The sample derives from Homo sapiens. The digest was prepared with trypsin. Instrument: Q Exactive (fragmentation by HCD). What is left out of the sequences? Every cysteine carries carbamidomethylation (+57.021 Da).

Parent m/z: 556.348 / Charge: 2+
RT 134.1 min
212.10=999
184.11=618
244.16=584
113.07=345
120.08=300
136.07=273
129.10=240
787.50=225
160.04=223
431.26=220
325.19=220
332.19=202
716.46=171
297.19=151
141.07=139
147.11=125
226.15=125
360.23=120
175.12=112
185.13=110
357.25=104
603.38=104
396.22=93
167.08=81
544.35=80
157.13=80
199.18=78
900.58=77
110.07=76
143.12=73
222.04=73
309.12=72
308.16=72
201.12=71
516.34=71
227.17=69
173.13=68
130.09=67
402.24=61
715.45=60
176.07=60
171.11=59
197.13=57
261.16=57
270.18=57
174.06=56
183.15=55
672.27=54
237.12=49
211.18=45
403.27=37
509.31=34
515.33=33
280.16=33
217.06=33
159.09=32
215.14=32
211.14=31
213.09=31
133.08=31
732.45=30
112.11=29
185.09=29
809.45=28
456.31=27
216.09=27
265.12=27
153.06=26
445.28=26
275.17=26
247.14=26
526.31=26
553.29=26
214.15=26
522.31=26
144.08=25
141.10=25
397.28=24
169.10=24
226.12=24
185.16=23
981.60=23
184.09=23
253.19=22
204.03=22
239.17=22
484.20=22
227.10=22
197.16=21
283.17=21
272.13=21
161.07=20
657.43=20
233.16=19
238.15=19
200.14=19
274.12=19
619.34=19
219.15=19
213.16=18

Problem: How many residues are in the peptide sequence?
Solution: It contains 10 residues.

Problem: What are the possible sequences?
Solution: {"(+26.02)-NALALFVLPK": "85%"}

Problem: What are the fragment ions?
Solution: a1 113.07; immonium F 120.08; y1-H2O 129.10; y1-NH3 130.09; b1 141.07; y1 147.11; int. AL-CO 157.13; int. LP-CO 183.15; a2 184.11; int. AL 185.13; int. VL-CO 185.16; int. LP 211.14; b2 212.10; int. VL 213.16; int. FV-CO 219.15; y2-H2O 226.15; int. LF-CO 233.16; y2 244.16; int. FV 247.14; int. LF 261.16; a3 297.19; b3-NH3 308.16; b3 325.19; int. ALF 332.19; y3 357.25; int. LFV 360.23; b4 396.22; int. ALFV 431.26; int. LALF 445.28; y4 456.31; b5 509.31; y5 603.38; y6 716.46; y7 787.50; y8 900.58

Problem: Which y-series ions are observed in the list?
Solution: y1, y2, y3, y4, y5, y6, y7 and y8.

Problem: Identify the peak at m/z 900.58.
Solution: m/z: 900.58 | Ion: y8 | Description: the last 8 residues (LALFVLPK), charge 1+

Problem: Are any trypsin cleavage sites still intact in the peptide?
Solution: Zero missed sites.

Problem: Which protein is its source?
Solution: Thyroxine-binding globulin (SERPINA7, P05543), residues 264 to 273.